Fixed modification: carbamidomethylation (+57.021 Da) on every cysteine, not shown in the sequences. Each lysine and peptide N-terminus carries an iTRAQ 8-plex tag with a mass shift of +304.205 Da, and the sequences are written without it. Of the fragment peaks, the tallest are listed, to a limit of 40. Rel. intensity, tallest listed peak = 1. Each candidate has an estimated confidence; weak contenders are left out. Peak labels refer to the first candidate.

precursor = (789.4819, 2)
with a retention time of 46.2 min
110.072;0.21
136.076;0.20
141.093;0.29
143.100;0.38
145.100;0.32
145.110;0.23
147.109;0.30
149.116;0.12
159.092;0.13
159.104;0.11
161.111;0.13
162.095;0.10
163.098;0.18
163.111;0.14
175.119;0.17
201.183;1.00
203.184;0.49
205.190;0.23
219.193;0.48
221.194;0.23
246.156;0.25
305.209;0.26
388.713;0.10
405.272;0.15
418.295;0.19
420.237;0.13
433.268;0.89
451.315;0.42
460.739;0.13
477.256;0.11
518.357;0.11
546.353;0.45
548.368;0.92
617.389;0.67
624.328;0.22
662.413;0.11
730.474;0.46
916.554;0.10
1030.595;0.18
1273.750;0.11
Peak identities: 451.315: y1 +K, 548.368: y2 +P, 662.413: y3 +N, 433.268: b1 +Q, 546.353: b2 +L, 617.389: b3 +A, 730.474: b4 +L, 916.554: b5 +W, 1030.595: b6 +N, 405.272: a1, 518.357: a2, 159.092: immonium W, 305.209: whole tag
Matches:
1. QLALWNPK (confident)
Monoisotopic mass: 1576.9551 Da | Error: -3.7 ppm | Cleavages seen: 7 of 7 | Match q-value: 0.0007 | Protein match: Coronin-1C (CORO1C, Q9ULV4) | Position in protein: 244-251 | Species: Homo sapiens

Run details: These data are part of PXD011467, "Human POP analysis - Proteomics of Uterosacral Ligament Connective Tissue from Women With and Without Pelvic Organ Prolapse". The specimen is from Homo sapiens. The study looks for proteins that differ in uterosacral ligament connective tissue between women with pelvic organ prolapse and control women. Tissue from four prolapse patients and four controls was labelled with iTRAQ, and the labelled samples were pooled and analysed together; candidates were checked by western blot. Sample conditions: material: uterosacral ligament connective tissue. The peptides come from proteins digested with trypsin. Mass spectrometer: Q Exactive.